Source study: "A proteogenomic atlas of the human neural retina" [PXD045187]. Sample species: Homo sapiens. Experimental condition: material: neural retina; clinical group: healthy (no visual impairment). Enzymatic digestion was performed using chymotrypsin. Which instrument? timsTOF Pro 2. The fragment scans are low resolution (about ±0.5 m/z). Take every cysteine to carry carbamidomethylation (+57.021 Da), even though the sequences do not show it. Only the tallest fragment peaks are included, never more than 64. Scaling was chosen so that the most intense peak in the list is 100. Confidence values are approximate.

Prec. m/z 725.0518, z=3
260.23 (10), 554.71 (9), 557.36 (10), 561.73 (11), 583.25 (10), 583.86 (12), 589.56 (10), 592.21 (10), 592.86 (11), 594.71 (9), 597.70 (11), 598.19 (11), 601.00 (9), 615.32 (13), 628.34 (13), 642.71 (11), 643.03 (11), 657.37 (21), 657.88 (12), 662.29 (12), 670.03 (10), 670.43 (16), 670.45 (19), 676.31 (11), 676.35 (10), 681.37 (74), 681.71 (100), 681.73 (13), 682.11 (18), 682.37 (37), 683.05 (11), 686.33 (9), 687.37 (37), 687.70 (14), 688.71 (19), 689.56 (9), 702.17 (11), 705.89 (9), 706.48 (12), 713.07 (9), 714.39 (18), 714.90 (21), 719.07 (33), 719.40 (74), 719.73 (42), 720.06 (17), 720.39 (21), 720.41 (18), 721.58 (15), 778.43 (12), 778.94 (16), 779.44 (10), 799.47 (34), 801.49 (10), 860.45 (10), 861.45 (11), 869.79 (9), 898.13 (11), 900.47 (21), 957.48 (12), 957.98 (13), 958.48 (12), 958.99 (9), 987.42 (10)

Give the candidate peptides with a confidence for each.
- RIISSIEQKEENKGGEDKL (confident)

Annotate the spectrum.
260.23 = y2, 557.36 = b5, 592.86 = b10 2+, 657.37 = b11 2+, 670.45 = b6, 681.71 = b18 3+, 714.39 = b12 2+, 719.40 = precursor-H2O 3+, 778.43 = b13 2+, 799.47 = b7, 860.45 = y8, 957.48 = b17 2+

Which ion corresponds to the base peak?
m/z 681.71: b18 3+, the first 18 residues (RIISSIEQKEENKGGEDK), charge 3+.

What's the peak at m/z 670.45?
Peak at m/z 670.45, assigned b6: the first 6 residues (RIISSI), charge 1+.

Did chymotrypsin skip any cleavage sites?
No site was missed.

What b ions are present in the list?
b5, b6, b7, b10, b11, b12, b13, b17 and b18.